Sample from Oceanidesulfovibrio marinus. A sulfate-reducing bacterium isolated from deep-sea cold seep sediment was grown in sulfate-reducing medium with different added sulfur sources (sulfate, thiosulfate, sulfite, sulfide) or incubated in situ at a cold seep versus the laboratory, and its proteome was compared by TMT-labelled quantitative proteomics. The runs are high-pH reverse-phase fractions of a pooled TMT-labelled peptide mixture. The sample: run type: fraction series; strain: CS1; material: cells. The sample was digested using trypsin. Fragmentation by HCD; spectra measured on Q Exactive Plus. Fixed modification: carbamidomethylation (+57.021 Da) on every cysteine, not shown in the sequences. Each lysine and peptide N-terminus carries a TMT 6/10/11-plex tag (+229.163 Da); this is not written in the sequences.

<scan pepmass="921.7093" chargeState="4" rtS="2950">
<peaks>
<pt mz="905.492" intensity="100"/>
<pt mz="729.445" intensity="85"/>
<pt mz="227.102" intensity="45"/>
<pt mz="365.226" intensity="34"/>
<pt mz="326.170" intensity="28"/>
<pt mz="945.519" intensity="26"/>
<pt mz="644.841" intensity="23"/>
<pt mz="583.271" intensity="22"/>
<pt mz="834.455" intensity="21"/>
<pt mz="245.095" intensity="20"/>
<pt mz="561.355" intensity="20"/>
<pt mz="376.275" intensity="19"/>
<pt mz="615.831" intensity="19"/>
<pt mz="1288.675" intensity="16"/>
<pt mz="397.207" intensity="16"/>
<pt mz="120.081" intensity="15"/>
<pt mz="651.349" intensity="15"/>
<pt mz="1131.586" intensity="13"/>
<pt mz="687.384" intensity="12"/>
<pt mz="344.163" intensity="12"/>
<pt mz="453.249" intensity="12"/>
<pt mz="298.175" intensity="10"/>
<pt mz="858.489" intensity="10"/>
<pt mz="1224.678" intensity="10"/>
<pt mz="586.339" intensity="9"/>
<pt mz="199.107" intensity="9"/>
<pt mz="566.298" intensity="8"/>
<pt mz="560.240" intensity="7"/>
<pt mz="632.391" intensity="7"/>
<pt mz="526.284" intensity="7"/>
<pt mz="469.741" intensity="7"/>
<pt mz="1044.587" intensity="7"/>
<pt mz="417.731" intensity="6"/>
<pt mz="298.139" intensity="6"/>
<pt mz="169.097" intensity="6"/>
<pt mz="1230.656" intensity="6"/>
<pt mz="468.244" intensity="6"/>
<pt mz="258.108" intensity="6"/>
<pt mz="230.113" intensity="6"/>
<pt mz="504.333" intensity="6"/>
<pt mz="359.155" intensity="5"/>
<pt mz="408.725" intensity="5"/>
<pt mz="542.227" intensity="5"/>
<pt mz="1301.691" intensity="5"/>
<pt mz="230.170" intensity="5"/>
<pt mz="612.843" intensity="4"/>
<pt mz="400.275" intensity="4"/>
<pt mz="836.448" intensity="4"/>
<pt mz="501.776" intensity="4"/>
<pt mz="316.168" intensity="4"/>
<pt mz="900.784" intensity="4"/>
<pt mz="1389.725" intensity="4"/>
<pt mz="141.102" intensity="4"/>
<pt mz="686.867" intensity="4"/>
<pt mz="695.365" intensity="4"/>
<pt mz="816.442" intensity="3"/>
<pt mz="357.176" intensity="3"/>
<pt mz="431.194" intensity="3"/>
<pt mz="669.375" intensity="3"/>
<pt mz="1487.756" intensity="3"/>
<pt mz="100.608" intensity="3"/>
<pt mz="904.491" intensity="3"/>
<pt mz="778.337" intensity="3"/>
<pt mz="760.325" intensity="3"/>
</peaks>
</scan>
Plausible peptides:
1. AVADTFAPEVAADMGGGFTQETPM[Oxidation]VSEPAGQK (firm, 99%)
Formula: C154[13C]8H253N37[15N]2O54S2
Monoisotopic mass: 3682.7901 Da
Explained intensity: 85%
Bond coverage: 19 of 31
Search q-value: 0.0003
Precursor neutral mass: 3682.808 Da
Residues whose order the peaks leave open: A1-V2, A3-D4, P8-E9, A12-D13, M14-E21, P23-M24
Identified fragments: {"376.275": "y1", "504.333": "y2", "561.355": "y3", "632.391": "y4", "729.445": "y5", "365.226": "y5^2+", "858.489": "y6", "945.519": "y7", "1044.587": "y8", "1288.675": "y10", "644.841": "y10^2+", "1389.725": "y11", "695.365": "y11^2+", "400.275": "b2", "586.339": "b4", "687.384": "b5", "834.455": "b6", "905.492": "b7", "1131.586": "b9", "1230.656": "b10", "1301.691": "b11", "1487.756": "b13", "1224.678": "y10-CH4SO", "612.843": "y10-CH4SO^2+", "669.375": "b5-H2O", "816.442": "b6-H2O", "141.102": "internal-AP-CO", "169.097": "internal-AP", "199.107": "internal-TP", "227.102": "internal-PE", "230.113": "internal-TQ", "245.095": "internal-PM[Oxidation]", "258.108": "internal-QE", "298.139": "internal-APE", "316.168": "internal-FAP", "326.170": "internal-PEV", "344.163": "internal-PM[Oxidation]V", "357.176": "internal-VAAD", "359.155": "internal-TQE", "397.207": "internal-APEV", "431.194": "internal-PM[Oxidation]VS", "468.244": "internal-PEVAA", "560.240": "internal-PM[Oxidation]VSE", "583.271": "internal-PEVAAD", "120.081": "F immonium", "230.170": "cleaved tag"}